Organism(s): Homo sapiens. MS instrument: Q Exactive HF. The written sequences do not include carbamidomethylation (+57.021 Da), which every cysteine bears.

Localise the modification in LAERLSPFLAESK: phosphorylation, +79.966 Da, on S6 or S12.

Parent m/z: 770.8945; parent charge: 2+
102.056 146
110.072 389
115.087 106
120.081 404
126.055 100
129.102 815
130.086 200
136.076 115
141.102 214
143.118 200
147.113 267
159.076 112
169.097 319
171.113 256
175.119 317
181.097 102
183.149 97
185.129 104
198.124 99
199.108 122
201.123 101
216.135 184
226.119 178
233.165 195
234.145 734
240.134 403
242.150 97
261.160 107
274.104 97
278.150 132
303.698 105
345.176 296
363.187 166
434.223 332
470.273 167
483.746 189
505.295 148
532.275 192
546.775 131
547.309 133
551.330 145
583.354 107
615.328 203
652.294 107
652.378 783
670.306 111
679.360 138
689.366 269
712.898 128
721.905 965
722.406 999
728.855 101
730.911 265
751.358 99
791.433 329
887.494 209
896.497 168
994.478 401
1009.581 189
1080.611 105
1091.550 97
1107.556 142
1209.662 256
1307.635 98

The position is S6, as in LAERLS(ph)PFLAESK. There is a fit between y2 at 234.145, y4 at 434.223 and b8 at 994.478 and S6, and none between y2 at 234.145, y4 at 434.223 and b8 at 994.478 and S12.

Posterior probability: 99%
Peak labels: imm(E) 102.056; imm(F) 120.081; y1-H2O 129.102; y1-NH3 130.086; y1 147.113; b2 185.129; y2-H2O 216.135; internal FL-CO 233.165; y2 234.145; internal FL 261.160; y3-H2O 345.176; y3 363.187; y4 434.223; b4 470.273; b9-H3PO4 2+ 505.295; y5 547.309; b5 583.354; b6-H3PO4 652.378; parent-H3PO4 2+ 721.905; parent-H3PO4 2+ isotope 722.406; y7 791.433; b8-H3PO4 896.497; b8 994.478; b9-H3PO4 1009.581; b10-H3PO4 1080.611; b9 1107.556; b11-H3PO4 1209.662; b11 1307.635